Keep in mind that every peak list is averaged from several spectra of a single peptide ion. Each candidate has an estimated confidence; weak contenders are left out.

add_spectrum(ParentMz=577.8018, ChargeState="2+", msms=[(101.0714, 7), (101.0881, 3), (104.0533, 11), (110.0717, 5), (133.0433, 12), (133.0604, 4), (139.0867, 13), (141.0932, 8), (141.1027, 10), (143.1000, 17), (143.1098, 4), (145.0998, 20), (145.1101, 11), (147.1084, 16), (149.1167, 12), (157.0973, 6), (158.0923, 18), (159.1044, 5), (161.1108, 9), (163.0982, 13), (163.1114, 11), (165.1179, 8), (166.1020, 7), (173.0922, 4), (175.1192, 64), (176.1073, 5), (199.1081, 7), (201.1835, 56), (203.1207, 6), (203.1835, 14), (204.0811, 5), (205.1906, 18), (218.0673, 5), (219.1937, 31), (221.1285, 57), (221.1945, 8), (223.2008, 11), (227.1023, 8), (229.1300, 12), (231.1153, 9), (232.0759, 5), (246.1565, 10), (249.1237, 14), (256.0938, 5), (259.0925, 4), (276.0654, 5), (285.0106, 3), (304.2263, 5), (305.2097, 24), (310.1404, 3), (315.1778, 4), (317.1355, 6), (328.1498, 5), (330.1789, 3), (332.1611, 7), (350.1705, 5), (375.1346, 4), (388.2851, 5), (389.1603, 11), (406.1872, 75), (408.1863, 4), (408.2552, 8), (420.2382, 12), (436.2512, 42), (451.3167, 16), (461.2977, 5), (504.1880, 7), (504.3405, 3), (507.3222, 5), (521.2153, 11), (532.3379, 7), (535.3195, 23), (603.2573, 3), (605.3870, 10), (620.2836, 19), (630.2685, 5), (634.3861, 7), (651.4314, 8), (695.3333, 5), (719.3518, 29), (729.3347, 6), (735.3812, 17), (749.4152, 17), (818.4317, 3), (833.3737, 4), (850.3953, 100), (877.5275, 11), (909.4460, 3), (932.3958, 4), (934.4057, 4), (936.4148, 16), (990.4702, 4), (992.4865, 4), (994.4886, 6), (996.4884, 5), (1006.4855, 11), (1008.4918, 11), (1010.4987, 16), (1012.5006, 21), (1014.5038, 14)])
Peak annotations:
175.1192 y1
246.1565 y2
406.1872 y3
521.2153 y4
620.2836 y5
719.3518 y6
436.2512 b1
535.3195 b2
634.3861 b3
749.4152 b4
909.4460 b5
158.0923 y1-NH3
229.1300 y2-NH3
389.1603 y3-NH3
504.1880 y4-NH3
603.2573 y5-NH3
408.2552 a1
507.3222 a2
375.1346 int(VDC(+57.02))
104.0533 immonium M
133.0433 immonium C(cam)
305.2097 whole tag
Proposed peptide: (+304.21)-MVVDC(+57.02)AR
Certainty: 0.99
Chemical formula: C40[13C]7H83N14[15N]O14S2 | Calculated mass: 1153.5891 Da | Share of listed intensity explained: 33% | From protein: 4-hydroxy-3-methylbut-2-en-1-yl diphosphate synthase (flavodoxin) (ispG, P62620) | Location: 120-126 | Protein's organism: Escherichia coli | Order taken from the database: none

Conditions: Sample organism: Escherichia coli. Ion dissociation was performed by HCD.